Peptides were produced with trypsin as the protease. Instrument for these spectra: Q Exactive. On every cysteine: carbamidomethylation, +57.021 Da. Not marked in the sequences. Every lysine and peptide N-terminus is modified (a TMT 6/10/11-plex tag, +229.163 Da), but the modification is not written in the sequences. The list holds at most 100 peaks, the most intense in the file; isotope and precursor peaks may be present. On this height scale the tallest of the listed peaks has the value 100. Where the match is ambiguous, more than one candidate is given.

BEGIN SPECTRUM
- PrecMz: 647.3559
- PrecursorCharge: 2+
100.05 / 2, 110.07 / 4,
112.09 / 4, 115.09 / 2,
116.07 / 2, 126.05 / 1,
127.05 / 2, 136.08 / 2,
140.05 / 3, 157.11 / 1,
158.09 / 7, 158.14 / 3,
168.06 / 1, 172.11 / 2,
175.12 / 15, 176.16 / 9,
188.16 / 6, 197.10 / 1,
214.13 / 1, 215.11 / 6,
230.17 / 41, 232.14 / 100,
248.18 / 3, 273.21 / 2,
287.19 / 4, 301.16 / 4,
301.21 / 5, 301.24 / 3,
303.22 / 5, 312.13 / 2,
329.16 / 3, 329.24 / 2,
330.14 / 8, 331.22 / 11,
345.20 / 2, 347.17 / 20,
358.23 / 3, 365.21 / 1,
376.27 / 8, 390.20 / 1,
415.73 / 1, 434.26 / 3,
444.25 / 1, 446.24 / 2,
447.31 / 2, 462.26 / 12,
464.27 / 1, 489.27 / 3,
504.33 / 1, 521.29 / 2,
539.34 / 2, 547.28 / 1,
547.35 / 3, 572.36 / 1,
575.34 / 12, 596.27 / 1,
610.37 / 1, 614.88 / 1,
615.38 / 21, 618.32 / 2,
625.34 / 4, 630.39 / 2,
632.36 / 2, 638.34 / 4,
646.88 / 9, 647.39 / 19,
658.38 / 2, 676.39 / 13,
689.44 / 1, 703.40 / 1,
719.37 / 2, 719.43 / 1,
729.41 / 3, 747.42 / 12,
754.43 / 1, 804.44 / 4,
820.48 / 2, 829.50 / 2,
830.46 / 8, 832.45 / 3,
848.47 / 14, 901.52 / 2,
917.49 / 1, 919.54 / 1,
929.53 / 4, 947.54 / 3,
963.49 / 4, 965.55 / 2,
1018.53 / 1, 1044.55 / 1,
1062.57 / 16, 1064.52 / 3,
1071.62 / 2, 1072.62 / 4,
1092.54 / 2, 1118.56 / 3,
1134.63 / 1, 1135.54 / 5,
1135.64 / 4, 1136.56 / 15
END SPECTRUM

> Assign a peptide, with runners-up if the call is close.
TMLTATVN[Deamidated]GR, probability 99%

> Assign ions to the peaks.
mz,ion
232.14,y2
230.17,intact tag
347.17,y3
1062.57,b8
175.12,y1
848.47,b6
676.39,b4
747.42,b5
462.26,b2
575.34,b3
331.22,b1
330.14,y3-17
830.46,b6-18
158.09,y1-17
215.11,y2-17
303.22,a1
963.49,y9
929.53,b7-18
638.34,prec-18^2
112.09,R-17 immonium
329.16,y3-18
434.26,a2
547.35,a3
729.41,b5-18
947.54,b7
832.45,y8
719.37,y7
658.38,b4-18
820.48,a6
618.32,y6
446.24,y4
444.25,b2-18
719.43,a5
1044.55,b8-18
547.28,y5
157.11,y1-18
919.54,a7
214.13,y2-18